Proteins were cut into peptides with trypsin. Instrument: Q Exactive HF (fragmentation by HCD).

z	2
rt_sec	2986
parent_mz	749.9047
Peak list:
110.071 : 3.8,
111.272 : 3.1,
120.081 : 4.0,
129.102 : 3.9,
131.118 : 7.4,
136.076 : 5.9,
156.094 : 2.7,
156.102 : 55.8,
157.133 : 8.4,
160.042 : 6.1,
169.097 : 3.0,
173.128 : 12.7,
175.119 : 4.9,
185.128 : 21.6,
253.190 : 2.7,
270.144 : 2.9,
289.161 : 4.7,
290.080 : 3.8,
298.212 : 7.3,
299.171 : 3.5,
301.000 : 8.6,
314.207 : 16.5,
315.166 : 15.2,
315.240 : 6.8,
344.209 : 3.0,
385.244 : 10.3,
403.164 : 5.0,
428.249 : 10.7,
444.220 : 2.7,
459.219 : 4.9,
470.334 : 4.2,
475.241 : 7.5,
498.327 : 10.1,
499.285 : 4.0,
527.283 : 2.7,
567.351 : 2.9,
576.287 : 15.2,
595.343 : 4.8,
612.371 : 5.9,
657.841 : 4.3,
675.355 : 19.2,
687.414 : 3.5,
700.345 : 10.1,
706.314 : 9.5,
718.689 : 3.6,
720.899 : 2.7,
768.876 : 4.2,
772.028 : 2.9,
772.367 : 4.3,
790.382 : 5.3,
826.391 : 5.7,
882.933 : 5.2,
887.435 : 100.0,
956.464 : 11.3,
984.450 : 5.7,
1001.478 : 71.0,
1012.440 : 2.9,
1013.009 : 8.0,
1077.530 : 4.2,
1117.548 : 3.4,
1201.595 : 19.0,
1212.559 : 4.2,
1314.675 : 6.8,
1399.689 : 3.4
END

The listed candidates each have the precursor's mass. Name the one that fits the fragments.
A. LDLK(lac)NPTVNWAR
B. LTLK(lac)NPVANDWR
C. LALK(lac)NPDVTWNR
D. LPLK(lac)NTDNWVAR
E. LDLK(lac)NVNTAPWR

LALK(lac)NPDVTWNR, candidate C. b and y ion matches: 1 for A, 1 for B, 16 for C, 1 for D and 1 for E.

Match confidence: 0.90
Assignments: 157.13: a2; 175.12: y1; 185.13: b2; 289.16: y2; 298.21: b3; 314.21: internal-LK(lac); 315.17: internal-K(lac)N; 385.24: internal-ALK(lac); 428.25: internal-LK(lac)N; 444.22: y7++; 470.33: a4; 475.24: y3; 498.33: b4; 499.29: internal-ALK(lac)N; 576.29: y4; 595.34: b5-NH3; 612.37: b5; 657.84: y10++; 675.36: y5; 772.37: y6-H2O; 790.38: y6; 887.44: y7; 984.45: y8-NH3; 1001.48: y8; 1201.60: y9; 1314.68: y10